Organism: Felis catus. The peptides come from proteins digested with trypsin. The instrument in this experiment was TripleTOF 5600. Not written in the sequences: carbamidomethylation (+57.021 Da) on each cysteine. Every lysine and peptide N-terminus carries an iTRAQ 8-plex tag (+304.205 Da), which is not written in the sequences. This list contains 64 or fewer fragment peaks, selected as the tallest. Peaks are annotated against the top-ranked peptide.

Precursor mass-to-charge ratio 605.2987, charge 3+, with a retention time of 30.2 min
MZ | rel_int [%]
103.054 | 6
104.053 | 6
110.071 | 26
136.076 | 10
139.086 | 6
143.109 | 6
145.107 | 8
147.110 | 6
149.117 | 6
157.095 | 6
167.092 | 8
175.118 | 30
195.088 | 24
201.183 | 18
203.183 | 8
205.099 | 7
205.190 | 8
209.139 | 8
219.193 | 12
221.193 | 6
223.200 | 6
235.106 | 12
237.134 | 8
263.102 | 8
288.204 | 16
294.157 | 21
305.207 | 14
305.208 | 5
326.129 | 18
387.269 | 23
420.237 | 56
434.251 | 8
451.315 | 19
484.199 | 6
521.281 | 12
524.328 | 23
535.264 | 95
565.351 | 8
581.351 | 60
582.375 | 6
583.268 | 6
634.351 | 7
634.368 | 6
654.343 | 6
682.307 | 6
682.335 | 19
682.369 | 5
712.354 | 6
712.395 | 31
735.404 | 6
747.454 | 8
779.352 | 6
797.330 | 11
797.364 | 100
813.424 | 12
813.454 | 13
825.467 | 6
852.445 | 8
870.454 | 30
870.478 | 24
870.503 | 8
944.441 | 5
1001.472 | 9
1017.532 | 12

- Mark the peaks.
  175.118 y1+ +R
288.204 y2+ +I
387.269 y3+ +V
524.328 y4+ +H
581.351 y5+ +G
712.395 y6+ +M
813.454 y7+ +T
870.454 y8+ +G
1017.532 y9+ +F
420.237 b1+ +D
535.264 b2+ +D
682.335 b3+ +F
797.364 b4+ +D
944.441 b5+ +F
852.445 y8-H2O+
779.352 b4-H2O+
654.343 a3+
167.092 internal GH-CO
195.088 internal GH
205.099 internal FG
209.139 internal HV-CO
235.106 internal DF-CO
237.134 internal HV
263.102 internal DF
294.157 internal GHV
326.129 internal MGH
104.053 M immonium
110.071 H immonium

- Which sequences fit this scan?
  DDFDFGTMGHVIR (prob. 0.99)

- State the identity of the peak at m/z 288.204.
  mz=288.204; ion=y2+; description=the last 2 residues (IR), charge 1+

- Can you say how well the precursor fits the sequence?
  The expected m/z is 605.2997, making the error -1.6 ppm.

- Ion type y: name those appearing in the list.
  y1, y2, y3, y4, y5, y6, y7, y8 and y9.

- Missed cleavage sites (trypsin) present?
  It has none.